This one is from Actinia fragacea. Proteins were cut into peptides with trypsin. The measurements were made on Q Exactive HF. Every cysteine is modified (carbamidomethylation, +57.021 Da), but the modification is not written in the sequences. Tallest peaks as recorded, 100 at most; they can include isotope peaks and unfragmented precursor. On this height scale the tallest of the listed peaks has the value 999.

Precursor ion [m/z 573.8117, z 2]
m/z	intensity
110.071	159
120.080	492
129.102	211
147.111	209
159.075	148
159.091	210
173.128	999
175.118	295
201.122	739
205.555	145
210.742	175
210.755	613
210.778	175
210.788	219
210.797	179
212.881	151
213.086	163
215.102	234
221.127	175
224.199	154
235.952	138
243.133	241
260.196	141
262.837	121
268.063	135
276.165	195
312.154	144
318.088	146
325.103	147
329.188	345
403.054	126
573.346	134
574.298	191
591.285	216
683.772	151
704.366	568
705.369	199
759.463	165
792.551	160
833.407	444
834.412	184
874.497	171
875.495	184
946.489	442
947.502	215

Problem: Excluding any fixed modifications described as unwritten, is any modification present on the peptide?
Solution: None.

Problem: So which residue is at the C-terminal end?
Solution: R = arginine.

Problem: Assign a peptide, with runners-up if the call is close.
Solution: SLLELWETR
Assignment confidence: 0.99

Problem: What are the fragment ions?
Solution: [(159.09, "imm. W"), (173.13, "a2"), (175.12, "y1"), (201.12, "b2"), (243.13, "internal LE"), (276.17, "y2"), (591.29, "y4"), (704.37, "y5"), (705.37, "y5 iso1"), (833.41, "y6"), (834.41, "y6 iso1"), (946.49, "y7")]